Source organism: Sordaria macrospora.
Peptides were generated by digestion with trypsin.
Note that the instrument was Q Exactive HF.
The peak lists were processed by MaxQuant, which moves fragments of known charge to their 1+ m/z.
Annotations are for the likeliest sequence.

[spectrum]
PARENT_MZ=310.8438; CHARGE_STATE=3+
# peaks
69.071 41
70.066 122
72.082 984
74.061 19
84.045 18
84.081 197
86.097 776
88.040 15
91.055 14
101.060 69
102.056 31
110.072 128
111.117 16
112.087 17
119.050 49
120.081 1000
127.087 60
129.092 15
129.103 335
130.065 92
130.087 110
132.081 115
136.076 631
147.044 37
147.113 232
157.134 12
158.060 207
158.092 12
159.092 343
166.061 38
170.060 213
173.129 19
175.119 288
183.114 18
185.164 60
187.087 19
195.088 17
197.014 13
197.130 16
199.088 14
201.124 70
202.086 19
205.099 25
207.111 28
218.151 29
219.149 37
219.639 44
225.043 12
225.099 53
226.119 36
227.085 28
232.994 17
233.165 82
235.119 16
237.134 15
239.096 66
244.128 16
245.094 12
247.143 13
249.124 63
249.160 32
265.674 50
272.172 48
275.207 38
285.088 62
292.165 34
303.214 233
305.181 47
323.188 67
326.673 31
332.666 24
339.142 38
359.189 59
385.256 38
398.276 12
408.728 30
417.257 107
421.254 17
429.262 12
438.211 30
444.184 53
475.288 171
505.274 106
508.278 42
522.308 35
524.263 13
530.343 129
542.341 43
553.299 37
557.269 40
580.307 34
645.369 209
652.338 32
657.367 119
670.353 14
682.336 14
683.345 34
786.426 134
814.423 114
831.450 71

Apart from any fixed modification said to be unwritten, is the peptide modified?
No, none to report.

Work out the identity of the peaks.
y1 (175.12); y2 (303.21); y3 (417.26); y4 (530.34); y4^2 (265.67); y5 (645.37); y5^2 (323.19); y6 (831.45); y1-NH3 (158.09); y6-NH3 (814.42); imm. V (72.08); imm. K-NH3 (84.08); imm. L/I (86.10); imm. D (88.04); imm. R-NH3 (112.09); imm. W (159.09)

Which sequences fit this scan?
VWDLNKR
Confidence: 99%

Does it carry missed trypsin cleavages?
1; cleavage was missed after K6.

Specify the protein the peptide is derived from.
Coatomer subunit alpha (SMACR_03535, A0A8S8ZZB5), residues 285 to 291.